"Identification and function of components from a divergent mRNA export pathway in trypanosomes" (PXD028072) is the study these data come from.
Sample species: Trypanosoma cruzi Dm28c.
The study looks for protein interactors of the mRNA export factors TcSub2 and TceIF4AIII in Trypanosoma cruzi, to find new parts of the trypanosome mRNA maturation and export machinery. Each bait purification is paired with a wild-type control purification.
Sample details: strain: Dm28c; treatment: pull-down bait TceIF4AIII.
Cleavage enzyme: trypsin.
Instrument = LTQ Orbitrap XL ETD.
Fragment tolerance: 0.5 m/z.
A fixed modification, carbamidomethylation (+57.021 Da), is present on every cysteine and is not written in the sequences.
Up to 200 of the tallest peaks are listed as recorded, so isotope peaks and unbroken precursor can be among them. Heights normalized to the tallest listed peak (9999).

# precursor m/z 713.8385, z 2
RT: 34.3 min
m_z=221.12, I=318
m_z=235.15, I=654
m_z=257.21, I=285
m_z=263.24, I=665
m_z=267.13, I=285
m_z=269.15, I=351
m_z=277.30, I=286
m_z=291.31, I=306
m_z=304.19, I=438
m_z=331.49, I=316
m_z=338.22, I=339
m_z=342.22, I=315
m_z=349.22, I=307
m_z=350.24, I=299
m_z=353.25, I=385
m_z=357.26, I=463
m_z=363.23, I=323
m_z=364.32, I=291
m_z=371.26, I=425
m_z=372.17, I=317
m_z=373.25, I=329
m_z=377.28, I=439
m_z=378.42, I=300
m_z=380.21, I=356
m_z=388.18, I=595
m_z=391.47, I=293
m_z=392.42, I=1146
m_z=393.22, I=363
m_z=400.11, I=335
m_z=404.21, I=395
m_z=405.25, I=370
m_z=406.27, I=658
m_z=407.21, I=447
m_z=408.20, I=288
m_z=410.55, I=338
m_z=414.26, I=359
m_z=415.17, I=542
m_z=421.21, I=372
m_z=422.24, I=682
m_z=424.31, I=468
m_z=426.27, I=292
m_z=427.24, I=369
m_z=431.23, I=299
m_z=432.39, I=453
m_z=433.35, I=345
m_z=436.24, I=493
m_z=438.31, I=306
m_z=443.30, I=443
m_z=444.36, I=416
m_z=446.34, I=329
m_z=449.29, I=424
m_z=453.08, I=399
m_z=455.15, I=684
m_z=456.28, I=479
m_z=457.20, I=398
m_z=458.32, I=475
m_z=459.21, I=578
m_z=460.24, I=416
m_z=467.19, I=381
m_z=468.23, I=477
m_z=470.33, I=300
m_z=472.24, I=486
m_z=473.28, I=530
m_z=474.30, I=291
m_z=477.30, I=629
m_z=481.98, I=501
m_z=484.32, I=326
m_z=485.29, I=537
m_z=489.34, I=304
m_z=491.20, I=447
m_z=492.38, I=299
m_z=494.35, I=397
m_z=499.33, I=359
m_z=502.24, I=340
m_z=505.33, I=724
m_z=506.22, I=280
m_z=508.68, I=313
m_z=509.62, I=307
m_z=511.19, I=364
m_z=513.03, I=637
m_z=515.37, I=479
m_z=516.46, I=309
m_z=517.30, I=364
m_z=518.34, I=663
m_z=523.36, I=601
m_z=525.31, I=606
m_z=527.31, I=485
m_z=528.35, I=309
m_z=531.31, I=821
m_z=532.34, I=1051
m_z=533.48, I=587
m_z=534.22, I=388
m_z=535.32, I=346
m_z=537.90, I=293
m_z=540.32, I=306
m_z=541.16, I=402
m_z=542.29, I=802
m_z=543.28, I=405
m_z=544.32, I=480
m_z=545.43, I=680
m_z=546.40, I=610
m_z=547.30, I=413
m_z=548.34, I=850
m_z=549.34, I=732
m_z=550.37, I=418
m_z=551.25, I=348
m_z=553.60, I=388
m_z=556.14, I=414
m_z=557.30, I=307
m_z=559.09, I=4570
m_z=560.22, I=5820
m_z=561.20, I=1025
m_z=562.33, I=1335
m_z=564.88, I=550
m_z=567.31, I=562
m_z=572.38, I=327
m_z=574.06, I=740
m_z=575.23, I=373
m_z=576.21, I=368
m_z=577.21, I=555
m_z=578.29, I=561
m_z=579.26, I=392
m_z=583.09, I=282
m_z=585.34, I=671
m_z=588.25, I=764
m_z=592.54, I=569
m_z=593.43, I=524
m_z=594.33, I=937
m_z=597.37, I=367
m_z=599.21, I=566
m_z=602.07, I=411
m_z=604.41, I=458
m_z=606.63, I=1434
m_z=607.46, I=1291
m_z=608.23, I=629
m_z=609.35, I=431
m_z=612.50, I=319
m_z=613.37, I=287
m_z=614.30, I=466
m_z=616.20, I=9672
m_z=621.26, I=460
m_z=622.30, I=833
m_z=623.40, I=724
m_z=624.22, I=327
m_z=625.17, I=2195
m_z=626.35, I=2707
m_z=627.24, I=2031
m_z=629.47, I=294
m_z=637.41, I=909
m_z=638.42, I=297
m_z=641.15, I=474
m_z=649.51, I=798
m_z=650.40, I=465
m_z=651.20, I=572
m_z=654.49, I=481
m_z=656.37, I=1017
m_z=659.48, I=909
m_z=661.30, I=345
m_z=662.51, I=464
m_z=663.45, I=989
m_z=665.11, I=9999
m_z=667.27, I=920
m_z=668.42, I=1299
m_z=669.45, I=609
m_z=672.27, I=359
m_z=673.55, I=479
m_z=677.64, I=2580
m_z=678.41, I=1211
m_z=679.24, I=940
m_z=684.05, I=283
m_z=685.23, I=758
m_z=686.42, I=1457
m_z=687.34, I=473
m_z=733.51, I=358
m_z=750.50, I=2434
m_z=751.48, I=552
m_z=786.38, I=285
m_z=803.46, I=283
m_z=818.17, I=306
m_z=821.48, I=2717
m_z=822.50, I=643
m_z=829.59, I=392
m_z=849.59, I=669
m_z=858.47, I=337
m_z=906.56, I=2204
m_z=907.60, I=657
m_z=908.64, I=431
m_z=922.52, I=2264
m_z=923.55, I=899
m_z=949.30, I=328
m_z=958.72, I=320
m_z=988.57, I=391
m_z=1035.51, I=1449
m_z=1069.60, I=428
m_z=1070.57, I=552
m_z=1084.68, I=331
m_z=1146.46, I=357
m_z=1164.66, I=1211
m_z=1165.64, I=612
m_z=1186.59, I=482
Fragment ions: 304.19 y2, 562.33 y4, 663.45 y5, 750.50 y6, 821.48 y7, 922.52 y8, 1035.51 y9, 1164.66 y10, 263.24 b2, 392.42 b3, 659.48 b6-H2O, 393.22 b3 isotope, 751.48 y6 isotope, 822.50 y7 isotope, 923.55 y8 isotope, 1165.64 y10 isotope
Suggested sequence: YVELTASTEEER 99%
PTMs: none
Chemical formula: C60H95N15O25
Theoretical neutral mass: 1425.6624 Da
Precursor error: +0.1 ppm
Explained intensity: 13%
Bond coverage: 8 of 11
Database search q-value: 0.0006
From protein: Heterogeneous nuclear ribonucleoprotein H/F (TCDM_07178, V5BF44)
Residues: 98-109
Taxon: Trypanosoma cruzi
Precursor neutral mass: 1425.662 Da
Residues the ladder does not order: Y1-V2, E11-R12